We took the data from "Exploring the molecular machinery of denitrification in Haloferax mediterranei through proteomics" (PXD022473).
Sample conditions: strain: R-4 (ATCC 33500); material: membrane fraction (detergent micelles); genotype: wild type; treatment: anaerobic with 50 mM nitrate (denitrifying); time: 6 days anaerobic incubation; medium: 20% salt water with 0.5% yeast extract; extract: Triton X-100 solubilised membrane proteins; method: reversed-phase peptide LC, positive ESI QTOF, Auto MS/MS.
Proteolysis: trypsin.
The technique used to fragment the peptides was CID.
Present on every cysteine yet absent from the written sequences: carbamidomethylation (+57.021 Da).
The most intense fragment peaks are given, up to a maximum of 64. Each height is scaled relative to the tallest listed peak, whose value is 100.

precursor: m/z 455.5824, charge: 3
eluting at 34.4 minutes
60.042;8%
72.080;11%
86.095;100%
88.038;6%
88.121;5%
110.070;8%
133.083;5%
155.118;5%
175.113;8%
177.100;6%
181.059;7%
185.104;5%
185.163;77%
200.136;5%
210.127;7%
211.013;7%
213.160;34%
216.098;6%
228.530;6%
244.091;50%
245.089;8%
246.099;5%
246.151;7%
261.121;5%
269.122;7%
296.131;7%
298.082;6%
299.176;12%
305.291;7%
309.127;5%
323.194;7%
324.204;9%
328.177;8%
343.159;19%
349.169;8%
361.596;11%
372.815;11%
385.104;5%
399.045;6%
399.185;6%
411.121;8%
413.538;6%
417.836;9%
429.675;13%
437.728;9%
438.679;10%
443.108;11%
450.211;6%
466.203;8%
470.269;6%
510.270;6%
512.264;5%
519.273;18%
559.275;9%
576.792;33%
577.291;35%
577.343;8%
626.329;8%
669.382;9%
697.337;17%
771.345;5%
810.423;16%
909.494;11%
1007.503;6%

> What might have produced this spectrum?
LVDQVIGQEHAR
Conf.: 99%

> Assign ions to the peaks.
V immonium (72.080), L/I immonium (86.095), D immonium (88.038), H immonium (110.070), a2+ (185.163), b2+ (213.160), internal DQ-CO (216.098), internal DQ (244.091), y2+ (246.151), internal VDQ (343.159), y6++ (349.169), internal QEHA (466.203), y9-H2O++ (510.270), y4+ (512.264), y9++ (519.273), y10++ (576.792), y10++ isotope (577.291), y11++ (626.329), y6+ (697.337), y7+ (810.423), y8+ (909.494)

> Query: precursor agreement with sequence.
Computed m/z 455.5809, giving +3.3 ppm error.

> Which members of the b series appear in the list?
b2.

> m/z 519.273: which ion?
For m/z 519.273, the assignment is y9++: the last 9 residues (QVIGQEHAR), charge 2+.

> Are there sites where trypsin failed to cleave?
Missed cleavages: none.